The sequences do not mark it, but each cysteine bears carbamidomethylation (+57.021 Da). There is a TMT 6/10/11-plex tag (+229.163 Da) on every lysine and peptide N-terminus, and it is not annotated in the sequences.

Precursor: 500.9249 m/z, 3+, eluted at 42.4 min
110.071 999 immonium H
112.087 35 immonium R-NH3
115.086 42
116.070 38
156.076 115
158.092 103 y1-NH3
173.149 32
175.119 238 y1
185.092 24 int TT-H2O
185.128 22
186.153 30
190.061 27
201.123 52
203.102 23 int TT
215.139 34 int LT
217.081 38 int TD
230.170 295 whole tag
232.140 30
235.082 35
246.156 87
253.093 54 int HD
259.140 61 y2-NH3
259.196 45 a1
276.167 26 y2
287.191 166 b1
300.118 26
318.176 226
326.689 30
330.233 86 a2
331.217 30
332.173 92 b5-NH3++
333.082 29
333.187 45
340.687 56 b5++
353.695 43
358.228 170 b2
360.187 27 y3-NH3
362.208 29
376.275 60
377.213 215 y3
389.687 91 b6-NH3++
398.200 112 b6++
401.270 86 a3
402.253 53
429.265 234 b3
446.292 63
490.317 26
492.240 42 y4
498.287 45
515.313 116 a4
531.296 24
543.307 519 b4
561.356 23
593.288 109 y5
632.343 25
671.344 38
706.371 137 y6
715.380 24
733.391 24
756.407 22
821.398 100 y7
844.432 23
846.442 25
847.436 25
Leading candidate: GAANHDLTDTTR (high, 99%)
Molecular formula: C58[13C]4H102N19[15N]O23
Calculated monoisotopic mass: 1499.7531 Da
Cleavages seen: 11 of 11
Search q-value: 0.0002
Protein: DISP complex protein LRCH3 (LRCH3, Q96II8)
Protein positions: 75-86
Species: Homo sapiens
Observed mass: 1499.753 Da

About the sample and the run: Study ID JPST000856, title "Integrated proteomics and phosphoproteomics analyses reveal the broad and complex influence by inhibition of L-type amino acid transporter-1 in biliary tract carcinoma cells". Sample from Homo sapiens. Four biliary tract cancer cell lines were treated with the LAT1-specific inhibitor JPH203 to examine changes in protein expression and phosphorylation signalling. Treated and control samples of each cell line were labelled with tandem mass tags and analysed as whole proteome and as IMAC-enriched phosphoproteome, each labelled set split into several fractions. Sample details: strain: KKU-055; material: biliary tract cancer cells; extract: whole proteome. Peptides were produced with trypsin as the protease. Mass spectrometer: Q Exactive.